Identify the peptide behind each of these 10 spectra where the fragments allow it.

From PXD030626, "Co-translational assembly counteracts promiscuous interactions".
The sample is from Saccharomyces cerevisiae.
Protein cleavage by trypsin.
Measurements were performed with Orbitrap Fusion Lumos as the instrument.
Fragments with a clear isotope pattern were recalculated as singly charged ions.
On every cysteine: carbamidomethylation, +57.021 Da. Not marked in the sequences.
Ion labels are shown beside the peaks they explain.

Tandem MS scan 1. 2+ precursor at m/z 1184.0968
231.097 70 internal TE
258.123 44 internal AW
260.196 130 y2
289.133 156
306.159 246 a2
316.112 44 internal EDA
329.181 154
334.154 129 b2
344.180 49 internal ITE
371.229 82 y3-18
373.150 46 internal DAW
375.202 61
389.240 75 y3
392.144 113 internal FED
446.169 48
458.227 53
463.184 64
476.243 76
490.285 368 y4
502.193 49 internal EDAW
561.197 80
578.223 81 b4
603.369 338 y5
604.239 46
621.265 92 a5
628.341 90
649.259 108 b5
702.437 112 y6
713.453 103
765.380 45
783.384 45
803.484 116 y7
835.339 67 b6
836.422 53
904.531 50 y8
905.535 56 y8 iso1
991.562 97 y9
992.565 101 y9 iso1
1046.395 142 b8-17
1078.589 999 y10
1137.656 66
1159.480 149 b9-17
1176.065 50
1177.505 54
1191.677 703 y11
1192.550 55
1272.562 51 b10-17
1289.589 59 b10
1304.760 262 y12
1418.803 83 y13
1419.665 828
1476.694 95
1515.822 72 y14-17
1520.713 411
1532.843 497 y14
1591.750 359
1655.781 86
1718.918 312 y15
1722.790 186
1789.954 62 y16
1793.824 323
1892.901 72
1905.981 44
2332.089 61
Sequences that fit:
- WFEDAWNNLISSTTVITEIK, very strong, 99%

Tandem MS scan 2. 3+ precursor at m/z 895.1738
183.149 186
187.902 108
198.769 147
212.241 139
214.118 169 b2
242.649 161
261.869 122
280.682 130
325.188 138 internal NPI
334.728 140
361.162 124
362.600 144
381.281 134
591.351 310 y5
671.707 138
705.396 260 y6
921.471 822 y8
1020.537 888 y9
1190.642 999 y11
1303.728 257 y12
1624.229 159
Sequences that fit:
- VNPINFITLASPLLGIVTDNPAYIK, strong, 90%

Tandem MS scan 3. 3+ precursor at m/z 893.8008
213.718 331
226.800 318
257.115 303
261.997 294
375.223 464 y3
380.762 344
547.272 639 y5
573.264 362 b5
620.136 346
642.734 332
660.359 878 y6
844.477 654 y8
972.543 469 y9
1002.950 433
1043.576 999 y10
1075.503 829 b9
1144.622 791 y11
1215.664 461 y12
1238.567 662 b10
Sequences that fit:
- DKQNSPYELYLLATAQAILGDLDK, strong, 90%

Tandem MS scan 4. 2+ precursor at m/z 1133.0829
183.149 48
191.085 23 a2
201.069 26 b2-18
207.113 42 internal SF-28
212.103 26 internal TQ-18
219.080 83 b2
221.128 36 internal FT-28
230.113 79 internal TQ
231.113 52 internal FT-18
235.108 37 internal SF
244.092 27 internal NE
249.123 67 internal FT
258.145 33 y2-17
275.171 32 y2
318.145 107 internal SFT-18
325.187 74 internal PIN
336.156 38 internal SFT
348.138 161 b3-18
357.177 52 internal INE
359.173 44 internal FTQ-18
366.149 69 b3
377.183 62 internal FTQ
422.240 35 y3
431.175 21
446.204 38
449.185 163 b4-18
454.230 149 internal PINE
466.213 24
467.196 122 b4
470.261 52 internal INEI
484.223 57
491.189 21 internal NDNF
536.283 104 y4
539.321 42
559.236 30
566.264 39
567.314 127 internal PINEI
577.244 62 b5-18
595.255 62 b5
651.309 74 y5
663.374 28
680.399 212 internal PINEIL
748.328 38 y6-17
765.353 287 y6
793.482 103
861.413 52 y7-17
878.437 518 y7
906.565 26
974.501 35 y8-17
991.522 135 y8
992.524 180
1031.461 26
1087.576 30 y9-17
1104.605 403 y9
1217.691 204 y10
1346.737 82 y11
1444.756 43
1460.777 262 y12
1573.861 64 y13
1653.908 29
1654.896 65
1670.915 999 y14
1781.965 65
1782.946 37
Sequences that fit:
- MSFTQPINEILILNDNFQK, very strong, 99%

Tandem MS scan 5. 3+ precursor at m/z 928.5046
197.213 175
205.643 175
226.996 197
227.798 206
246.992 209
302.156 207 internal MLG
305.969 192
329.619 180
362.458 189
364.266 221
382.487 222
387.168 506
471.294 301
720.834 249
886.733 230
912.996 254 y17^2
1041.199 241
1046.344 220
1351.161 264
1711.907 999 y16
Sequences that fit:
- LSWAIFAAVLALIASCMLGFATNSKK, weak, 60%

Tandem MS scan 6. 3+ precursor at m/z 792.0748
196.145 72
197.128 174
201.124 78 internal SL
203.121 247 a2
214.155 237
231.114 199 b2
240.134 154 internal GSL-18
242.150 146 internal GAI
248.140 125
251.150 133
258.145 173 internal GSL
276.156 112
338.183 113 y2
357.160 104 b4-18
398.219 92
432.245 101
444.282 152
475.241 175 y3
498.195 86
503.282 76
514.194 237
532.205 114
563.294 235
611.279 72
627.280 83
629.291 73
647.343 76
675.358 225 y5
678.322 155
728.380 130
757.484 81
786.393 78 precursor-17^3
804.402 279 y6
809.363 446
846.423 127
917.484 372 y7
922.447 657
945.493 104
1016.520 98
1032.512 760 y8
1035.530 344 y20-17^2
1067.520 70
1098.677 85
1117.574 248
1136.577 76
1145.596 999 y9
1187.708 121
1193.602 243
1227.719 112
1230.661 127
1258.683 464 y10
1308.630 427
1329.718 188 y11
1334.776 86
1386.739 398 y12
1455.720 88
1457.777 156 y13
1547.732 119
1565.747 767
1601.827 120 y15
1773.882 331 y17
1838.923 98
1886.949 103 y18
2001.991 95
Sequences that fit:
- VMGSLIGDGSAGAIIDLETVHYR, very strong, 99%

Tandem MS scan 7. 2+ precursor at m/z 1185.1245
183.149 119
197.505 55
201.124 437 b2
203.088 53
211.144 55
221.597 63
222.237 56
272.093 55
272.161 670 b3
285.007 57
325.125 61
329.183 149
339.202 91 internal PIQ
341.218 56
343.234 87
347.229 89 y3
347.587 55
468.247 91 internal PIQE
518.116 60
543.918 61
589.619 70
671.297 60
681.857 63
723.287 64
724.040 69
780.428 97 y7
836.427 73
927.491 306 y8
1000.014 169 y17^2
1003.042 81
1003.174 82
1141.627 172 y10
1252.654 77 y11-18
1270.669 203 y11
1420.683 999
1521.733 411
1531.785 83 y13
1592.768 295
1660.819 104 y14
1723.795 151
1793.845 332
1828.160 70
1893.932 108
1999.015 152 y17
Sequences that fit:
- TVAVPIQENFETLFNATFSLK, very strong, 99%

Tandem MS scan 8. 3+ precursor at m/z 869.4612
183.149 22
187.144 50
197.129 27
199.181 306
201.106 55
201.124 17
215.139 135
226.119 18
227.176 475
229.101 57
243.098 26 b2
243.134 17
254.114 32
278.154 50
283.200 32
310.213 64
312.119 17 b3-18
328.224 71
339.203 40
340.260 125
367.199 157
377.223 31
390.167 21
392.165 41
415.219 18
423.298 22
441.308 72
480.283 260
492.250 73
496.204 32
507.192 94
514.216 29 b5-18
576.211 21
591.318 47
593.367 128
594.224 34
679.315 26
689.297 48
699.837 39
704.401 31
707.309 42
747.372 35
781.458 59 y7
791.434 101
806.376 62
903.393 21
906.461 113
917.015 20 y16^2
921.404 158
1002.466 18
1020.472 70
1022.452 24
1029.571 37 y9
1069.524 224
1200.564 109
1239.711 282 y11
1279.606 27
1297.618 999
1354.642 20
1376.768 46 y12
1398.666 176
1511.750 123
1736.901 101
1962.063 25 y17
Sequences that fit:
- (ac)-AESTTLETIEIHPITFPPEVLAR, strong, 90%

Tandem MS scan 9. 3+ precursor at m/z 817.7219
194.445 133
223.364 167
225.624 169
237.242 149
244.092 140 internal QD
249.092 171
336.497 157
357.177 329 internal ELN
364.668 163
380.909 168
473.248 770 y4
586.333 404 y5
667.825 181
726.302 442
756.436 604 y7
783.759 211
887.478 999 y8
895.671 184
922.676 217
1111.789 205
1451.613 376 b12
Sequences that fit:
- M(ox)LEEGFQDELNEIMGLLPSNR, strong, 90%

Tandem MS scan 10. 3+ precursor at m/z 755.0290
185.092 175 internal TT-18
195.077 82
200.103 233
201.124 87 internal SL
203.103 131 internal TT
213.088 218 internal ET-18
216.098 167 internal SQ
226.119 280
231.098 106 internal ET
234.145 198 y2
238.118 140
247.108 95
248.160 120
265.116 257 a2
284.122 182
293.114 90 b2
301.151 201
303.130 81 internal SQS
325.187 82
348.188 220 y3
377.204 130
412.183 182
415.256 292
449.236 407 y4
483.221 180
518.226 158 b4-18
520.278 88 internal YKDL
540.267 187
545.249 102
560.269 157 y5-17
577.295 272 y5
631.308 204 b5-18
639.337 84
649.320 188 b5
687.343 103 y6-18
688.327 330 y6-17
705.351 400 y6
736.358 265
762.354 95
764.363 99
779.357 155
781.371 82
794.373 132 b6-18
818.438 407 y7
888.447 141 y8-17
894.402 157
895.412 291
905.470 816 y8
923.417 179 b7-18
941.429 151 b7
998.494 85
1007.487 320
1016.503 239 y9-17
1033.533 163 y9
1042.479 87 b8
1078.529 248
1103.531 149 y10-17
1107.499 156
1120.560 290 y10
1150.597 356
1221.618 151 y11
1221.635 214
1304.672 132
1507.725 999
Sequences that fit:
- EYKDLYETTSQSLQQTNSK, very strong, 99%